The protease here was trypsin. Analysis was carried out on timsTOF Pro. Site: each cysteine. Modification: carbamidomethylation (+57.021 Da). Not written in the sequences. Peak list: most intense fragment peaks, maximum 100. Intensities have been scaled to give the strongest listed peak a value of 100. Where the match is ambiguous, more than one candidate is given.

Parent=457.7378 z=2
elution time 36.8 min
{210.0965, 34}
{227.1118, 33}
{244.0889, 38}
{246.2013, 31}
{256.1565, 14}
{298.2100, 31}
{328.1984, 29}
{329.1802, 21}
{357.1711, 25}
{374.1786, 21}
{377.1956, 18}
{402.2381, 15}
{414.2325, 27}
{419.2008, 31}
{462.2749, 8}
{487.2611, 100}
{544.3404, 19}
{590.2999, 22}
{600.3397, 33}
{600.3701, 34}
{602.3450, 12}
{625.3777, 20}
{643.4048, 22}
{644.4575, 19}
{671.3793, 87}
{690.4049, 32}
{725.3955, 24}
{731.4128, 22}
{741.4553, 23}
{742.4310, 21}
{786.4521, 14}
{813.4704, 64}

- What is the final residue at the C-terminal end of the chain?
  It is histidine (H).

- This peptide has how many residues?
  Number of residues: 9.

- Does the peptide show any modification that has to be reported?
  Modifications to report: none.

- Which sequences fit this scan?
    DGAALLFAH, 0.99

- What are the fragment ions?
  227.1118 = y(2), 374.1786 = y(3), 487.2611 = y(4), 600.3397 = y(5), 671.3793 = y(6), 244.0889 = b(3), 298.2100 = int. ALL

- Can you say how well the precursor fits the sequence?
  Expected m/z 457.7402; deviation -5.2 ppm.

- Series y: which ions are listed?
  y2, y3, y4, y5 and y6.